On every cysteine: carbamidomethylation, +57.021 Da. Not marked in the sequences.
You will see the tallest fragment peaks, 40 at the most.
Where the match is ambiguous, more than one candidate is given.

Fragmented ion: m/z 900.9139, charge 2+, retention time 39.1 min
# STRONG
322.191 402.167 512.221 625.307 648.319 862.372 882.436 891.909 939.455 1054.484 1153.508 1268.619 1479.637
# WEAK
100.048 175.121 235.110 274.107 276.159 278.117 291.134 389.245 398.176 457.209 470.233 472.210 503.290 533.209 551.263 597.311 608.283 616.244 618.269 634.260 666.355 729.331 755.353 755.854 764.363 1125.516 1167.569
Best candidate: TGDQMTLDGPHPGGDFR, high, 99%
Modified residues: none
Formula: C75H113N23O27S
Precursor error: +13.1 ppm
Explained intensity: 78%
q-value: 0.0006
Measured neutral mass: 1799.813 Da
Order taken from the database: T1-D3, P10-H11, G13-D15
Peak labels: 175.121 y1, 274.107 b3, 322.191 y2, 402.167 b4, 470.233 y9^2, 533.209 b5, 551.263 y5, 616.244 b6-18, 634.260 b6, 648.319 y6, 729.331 b7-18, 755.353 y14-18^2, 755.854 y14-17^2, 764.363 y14^2, 862.372 b8, 882.436 y8, 891.909 prec-18^2, 939.455 y9, 1054.484 y10, 1125.516 a11, 1153.508 b11, 1167.569 y11, 1268.619 y12, 1479.637 b15

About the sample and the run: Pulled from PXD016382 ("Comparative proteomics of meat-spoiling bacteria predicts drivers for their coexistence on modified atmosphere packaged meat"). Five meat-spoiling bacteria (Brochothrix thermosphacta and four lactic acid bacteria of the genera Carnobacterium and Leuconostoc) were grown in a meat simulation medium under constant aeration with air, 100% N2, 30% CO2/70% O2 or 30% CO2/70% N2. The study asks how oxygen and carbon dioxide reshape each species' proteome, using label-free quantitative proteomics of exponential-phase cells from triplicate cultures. The sample: material: bacterial cells; medium: meat simulation medium; time: exponential growth phase. The peptides come from proteins digested with trypsin. Fragmentation was carried out by HCD, with Q Exactive HF-X as the instrument.